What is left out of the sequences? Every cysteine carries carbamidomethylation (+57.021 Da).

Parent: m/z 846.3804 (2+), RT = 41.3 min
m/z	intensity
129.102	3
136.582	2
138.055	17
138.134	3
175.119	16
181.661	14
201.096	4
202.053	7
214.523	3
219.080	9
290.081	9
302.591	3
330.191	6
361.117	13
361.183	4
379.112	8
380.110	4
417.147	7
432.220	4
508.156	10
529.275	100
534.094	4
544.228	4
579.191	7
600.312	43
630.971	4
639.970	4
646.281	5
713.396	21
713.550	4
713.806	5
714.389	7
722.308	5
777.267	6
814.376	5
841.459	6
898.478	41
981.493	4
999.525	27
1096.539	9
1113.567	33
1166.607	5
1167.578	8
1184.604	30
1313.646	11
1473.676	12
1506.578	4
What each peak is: y1 +R (175.12) | y3 +AD (361.18) | y4 +A (432.22) | y5 +P (529.28) | y6 +A (600.31) | y7 +L (713.40) | y8 +Q (841.46) | y9 +G (898.48) | y10 +T (999.53) | y11 +N (1113.57) | y12 +A (1184.60) | y13 +E (1313.65) | y14 +C (1473.68) | b2 +AM[+15.9949] (219.08) | b3 +C (379.11) | b4 +E (508.16) | b5 +A (579.19) | y11-NH3 (1096.54) | y12-NH3 (1167.58) | prec-CH4SO++ (814.38) | int(CE) (290.08) | int(CEA) (361.12)
Candidate: AM[+15.9949]CEANTGQLAPAADR - confident
Calculated mass: 1690.7403 Da
Matched intensity: 76%
Bonds covered: 13 of 15
From protein: Prephenate dehydrogenase (tyrA, O69721)
Precursor neutral mass: 1690.746 Da

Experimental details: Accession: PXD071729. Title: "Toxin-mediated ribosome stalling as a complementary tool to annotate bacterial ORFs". Taxonomy: Mycobacterium tuberculosis H37Rv. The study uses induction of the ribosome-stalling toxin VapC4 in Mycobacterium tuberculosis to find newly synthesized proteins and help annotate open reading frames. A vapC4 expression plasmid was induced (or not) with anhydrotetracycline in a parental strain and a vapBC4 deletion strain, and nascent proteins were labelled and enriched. The proteins underwent trypsin digestion. Acquisition instrument: Orbitrap Eclipse.